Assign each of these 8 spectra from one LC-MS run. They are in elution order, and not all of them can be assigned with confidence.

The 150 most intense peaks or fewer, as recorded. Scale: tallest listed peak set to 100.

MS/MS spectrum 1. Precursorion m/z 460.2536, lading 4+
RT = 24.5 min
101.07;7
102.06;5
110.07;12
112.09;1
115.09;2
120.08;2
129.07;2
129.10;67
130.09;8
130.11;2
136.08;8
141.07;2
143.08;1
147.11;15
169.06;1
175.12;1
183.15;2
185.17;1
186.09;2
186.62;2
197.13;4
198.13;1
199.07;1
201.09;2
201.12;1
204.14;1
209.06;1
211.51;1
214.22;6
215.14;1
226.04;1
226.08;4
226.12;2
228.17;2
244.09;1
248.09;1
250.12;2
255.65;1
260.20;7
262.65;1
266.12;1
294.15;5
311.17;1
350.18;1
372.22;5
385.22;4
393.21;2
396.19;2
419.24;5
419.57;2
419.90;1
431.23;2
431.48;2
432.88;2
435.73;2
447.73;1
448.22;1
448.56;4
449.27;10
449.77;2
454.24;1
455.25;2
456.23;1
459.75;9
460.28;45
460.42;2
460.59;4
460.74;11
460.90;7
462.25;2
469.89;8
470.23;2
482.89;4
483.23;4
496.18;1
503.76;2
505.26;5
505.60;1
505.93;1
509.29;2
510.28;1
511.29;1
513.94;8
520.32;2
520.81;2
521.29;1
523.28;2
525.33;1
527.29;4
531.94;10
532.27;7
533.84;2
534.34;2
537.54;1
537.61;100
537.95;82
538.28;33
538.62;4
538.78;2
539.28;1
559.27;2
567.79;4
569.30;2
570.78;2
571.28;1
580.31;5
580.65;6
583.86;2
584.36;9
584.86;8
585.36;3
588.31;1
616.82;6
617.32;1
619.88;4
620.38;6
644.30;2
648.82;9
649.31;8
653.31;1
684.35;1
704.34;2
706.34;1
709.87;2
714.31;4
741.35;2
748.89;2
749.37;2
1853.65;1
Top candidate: unknown

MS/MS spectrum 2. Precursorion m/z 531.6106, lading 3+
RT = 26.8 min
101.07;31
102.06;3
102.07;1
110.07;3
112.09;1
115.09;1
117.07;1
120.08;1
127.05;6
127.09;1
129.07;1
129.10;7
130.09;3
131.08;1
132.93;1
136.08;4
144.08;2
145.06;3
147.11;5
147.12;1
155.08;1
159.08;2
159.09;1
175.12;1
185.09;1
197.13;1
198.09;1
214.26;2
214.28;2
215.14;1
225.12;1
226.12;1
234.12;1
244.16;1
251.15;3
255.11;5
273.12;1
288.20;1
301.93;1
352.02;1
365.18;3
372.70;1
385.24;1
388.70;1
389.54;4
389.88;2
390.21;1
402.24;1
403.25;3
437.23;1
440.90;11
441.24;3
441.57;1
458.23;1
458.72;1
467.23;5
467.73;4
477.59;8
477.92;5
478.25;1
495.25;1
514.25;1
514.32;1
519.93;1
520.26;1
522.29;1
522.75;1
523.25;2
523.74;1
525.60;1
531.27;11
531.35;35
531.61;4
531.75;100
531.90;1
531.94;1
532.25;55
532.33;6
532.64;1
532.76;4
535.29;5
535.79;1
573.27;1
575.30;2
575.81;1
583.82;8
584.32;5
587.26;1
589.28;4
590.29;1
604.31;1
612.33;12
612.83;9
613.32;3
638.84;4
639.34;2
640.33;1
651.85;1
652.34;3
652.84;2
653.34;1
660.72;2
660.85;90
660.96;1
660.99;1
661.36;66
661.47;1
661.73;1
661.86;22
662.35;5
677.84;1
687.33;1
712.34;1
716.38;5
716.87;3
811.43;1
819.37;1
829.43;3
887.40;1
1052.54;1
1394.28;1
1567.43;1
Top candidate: GSQPGPPVERQSTPR
Probability: 98%
Could also be: n/a
Mods: none
Backbone bonds with an ion: 7 of 14
Taxon: Mus musculus
Residues whose order the peaks leave open: G1-S2, P7-V8, E9-P14
Peak labels:
y1: 175.12
y7^2: 437.23
y9^2: 535.29
y10^2: 583.82
y11^2: 612.33
y12^2: 660.85
y12^3: 440.90
b2: 145.06
b3: 273.12
y9-NH3: 1052.54
y10-NH3^2: 575.30
y12-H2O^2: 651.85
y12-NH3^2: 652.34
b2-H2O: 127.05
b3-H2O: 255.11
a2: 117.07
p-H2O^3: 525.60
p^3: 531.61
PG-CO internal: 127.09
PG internal: 155.08
PV internal: 197.13
QP internal: 226.12
imm. Q: 101.07
imm. E: 102.06
imm. R-NH3: 112.09
imm. Q+i: 102.07
y12^3+i: 441.24
y12^3+2i: 441.57
p^3+i: 531.94
y9^2+i: 535.79
y10-NH3^2+i: 575.81
y10^2+i: 584.32
y11^2+i: 612.83
y12-NH3^2+i: 652.84
y12-NH3^2+2i: 653.34
y12^2+i: 661.36
y12^2+2i: 661.86
y12^2+3i: 662.35

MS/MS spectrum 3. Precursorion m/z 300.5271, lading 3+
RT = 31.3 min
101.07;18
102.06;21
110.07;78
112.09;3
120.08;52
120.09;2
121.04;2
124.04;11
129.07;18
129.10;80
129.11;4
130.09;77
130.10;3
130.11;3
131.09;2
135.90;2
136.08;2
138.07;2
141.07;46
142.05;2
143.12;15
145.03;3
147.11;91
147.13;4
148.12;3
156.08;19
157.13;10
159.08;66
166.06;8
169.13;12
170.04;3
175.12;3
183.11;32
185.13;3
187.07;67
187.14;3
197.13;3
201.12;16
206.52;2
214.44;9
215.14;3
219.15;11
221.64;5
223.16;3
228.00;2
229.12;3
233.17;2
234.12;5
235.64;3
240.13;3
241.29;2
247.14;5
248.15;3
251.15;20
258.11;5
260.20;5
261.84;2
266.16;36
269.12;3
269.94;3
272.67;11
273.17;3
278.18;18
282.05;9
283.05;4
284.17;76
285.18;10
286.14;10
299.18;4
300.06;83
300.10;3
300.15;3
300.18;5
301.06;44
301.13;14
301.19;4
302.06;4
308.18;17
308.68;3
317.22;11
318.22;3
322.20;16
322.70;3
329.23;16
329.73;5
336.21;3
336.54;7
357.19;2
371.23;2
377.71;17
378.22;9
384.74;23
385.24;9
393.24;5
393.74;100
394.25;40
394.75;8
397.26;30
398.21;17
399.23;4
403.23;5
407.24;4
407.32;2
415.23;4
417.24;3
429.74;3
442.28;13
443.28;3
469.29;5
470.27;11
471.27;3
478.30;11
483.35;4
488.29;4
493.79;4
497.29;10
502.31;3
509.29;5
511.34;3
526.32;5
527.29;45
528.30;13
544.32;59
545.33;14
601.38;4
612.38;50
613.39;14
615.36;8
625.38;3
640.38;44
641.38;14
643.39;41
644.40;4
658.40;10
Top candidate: IERAIGLK
Probability: 95%
Could also be: n/a
Mods: none
Backbone bonds with an ion: 7 of 7
Taxon: Mus musculus
Residues whose order the peaks leave open: none
Peak labels:
y1: 147.11
y2: 260.20
y3: 317.22
y6^2: 329.23
y7^2: 393.74
b3: 399.23
b4: 470.27
b4^2: 235.64
b6: 640.38
y1-H2O: 129.10
y1-NH3: 130.09
y7-H2O^2: 384.74
a2: 215.14
a4: 442.28
a6: 612.38
ERA internal: 357.19
imm. E: 102.06
imm. R-NH3: 112.09
imm. R: 129.11
y1-NH3+i: 131.09
y1+i: 148.12
y3+i: 318.22
y6^2+i: 329.73
y7-H2O^2+i: 385.24
y7^2+i: 394.25
y7^2+2i: 394.75
a6+i: 613.39
b6+i: 641.38

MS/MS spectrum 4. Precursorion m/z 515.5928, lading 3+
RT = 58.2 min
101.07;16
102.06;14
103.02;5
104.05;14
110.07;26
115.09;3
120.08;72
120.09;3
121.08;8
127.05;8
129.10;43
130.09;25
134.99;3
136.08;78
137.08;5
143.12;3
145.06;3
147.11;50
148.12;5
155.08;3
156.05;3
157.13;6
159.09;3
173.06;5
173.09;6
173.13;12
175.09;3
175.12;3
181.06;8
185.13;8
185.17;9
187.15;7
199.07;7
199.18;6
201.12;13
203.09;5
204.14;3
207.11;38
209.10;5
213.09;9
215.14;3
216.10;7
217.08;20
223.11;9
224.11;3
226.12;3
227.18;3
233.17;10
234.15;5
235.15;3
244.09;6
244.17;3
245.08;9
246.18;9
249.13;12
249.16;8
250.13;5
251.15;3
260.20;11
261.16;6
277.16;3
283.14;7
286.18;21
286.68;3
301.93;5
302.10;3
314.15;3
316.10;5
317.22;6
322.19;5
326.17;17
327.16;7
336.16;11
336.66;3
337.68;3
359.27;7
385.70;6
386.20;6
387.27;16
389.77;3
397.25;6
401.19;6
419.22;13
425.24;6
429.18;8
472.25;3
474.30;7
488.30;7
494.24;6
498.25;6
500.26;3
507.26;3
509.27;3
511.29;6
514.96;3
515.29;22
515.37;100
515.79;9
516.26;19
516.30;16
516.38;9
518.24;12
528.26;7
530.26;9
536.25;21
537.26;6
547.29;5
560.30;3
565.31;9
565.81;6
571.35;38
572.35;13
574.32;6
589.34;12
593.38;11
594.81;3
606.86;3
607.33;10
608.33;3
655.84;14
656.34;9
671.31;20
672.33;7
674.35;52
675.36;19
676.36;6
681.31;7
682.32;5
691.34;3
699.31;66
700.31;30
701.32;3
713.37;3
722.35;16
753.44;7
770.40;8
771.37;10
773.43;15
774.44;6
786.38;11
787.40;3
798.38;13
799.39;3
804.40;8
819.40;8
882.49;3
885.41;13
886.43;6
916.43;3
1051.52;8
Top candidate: GDIAHIYDIQTGNK
Probability: 80%
Could also be: n/a
Peak labels:
y1: 147.11
y2: 261.16
y4: 419.22
y5: 547.29
y10^2: 594.81
b2: 173.06
b5: 494.24
b6: 607.33
b7: 770.40
b7^2: 385.70
b8: 885.41
y1-H2O: 129.10
y1-NH3: 130.09
y5-NH3: 530.26
b13-NH3^2: 691.34
a2: 145.06
IAH internal: 322.19
imm. Q: 101.07
imm. H: 110.07
imm. Y: 136.08
imm. Y+i: 137.08
y1+i: 148.12
b6+i: 608.33

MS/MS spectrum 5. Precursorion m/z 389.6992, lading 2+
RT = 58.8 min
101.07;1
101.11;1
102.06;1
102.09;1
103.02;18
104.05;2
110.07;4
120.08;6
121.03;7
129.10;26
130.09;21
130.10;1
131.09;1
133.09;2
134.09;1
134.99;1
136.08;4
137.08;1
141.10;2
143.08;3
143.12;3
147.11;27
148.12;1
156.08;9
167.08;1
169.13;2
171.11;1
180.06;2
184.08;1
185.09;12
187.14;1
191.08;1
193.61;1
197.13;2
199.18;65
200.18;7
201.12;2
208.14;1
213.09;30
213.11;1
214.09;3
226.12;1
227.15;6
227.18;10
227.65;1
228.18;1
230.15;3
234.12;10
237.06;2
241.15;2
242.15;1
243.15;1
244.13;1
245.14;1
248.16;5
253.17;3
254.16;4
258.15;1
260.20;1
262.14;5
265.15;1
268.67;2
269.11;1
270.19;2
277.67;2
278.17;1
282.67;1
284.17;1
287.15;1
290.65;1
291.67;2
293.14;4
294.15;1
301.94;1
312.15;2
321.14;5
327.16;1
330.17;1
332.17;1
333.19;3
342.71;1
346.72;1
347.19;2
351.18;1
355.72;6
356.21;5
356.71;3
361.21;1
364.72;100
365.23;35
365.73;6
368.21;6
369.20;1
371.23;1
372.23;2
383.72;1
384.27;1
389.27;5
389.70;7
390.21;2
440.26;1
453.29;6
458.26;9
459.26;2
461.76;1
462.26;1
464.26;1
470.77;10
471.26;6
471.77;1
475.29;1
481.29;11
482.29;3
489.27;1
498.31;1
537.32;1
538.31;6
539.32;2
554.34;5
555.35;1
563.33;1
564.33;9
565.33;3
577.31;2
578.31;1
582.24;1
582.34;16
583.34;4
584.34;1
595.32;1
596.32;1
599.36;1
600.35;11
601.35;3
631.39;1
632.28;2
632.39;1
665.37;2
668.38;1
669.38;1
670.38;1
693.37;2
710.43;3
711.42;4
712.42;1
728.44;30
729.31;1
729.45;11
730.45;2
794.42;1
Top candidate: none found

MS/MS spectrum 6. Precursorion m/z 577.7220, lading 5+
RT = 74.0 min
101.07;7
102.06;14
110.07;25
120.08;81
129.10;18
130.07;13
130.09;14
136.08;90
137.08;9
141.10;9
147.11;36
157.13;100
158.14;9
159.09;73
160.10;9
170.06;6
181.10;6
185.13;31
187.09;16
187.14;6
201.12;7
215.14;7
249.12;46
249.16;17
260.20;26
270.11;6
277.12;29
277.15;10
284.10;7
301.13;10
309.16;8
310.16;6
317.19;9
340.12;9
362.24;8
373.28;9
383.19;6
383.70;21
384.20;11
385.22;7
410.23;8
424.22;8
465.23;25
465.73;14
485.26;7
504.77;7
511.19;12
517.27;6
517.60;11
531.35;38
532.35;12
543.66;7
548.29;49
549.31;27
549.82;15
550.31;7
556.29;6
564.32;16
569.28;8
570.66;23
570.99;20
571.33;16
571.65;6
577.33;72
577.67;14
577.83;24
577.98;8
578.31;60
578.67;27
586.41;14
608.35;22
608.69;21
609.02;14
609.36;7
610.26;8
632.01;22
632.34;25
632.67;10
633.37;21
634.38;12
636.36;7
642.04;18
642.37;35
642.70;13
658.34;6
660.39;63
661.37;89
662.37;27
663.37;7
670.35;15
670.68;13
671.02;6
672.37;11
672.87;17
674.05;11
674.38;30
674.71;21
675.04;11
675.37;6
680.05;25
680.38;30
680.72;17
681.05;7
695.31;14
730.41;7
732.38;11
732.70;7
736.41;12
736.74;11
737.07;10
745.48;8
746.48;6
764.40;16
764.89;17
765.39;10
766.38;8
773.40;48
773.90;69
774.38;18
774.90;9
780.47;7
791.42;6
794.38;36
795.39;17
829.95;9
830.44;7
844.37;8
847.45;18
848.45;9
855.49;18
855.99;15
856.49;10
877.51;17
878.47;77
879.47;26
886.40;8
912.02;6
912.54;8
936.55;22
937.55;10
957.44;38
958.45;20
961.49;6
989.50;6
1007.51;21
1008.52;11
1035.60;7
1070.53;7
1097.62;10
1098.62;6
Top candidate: none found

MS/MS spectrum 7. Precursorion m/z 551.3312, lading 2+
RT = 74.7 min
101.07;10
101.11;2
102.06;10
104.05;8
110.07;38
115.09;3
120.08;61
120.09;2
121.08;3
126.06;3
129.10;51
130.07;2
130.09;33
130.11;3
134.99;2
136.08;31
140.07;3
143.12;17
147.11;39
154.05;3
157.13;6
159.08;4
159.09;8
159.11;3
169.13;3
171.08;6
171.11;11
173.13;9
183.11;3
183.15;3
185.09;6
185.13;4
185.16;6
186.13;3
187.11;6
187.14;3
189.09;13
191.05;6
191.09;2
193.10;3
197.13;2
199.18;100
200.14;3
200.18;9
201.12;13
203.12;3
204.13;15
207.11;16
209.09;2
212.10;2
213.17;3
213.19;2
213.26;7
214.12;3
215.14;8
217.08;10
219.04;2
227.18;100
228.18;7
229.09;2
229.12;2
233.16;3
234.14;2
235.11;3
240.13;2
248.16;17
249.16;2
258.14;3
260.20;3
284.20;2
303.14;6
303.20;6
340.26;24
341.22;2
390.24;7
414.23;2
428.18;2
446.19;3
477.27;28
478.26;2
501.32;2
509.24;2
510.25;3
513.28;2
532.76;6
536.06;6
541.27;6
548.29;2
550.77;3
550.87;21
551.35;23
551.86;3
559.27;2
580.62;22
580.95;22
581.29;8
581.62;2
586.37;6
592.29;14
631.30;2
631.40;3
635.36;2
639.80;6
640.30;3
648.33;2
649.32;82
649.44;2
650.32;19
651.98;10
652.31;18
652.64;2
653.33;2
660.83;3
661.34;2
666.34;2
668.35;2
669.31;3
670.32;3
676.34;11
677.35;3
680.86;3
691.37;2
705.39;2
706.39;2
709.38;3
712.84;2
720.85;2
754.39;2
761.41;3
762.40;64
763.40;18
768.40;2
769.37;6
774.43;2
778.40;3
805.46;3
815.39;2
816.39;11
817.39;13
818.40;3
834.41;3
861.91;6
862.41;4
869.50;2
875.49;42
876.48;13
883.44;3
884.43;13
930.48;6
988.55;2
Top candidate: unassigned

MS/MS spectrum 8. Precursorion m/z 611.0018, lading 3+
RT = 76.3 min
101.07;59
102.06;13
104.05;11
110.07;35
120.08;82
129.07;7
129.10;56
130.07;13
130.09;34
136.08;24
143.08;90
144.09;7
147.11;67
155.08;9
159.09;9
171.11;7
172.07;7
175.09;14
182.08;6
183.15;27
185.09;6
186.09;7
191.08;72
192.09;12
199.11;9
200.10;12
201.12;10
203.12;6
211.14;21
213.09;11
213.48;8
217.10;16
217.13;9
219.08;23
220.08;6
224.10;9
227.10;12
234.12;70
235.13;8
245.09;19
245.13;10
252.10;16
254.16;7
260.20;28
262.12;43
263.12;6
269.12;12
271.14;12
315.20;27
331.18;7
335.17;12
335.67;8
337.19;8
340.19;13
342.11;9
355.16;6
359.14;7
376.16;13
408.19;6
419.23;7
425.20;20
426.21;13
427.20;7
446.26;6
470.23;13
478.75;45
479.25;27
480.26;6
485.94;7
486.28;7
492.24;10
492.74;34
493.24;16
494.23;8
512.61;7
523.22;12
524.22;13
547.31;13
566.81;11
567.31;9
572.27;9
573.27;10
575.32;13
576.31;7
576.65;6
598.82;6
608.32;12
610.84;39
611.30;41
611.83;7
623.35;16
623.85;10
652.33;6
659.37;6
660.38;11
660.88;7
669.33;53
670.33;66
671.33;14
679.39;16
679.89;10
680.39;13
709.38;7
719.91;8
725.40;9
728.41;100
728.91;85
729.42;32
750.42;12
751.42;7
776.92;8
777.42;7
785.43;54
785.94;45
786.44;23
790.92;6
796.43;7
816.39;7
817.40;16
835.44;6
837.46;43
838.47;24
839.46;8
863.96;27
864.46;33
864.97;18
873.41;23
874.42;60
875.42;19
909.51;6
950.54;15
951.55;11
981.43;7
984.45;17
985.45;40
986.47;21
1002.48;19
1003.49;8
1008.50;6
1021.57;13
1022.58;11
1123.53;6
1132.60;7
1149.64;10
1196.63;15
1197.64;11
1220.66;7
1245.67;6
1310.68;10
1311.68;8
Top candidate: not identified

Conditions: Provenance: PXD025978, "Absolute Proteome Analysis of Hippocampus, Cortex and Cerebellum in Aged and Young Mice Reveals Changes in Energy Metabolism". This one is from Mus musculus. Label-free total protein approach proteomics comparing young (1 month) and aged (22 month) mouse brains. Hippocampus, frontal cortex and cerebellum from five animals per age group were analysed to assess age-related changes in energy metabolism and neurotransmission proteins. Conditions of this sample: strain: C57BL/10J; extract: SDS lysate, MED FASP LysC and trypsin digest. Enzymatic digestion was performed using trypsin. Spectra were recorded on Q Exactive HF using HCD fragmentation.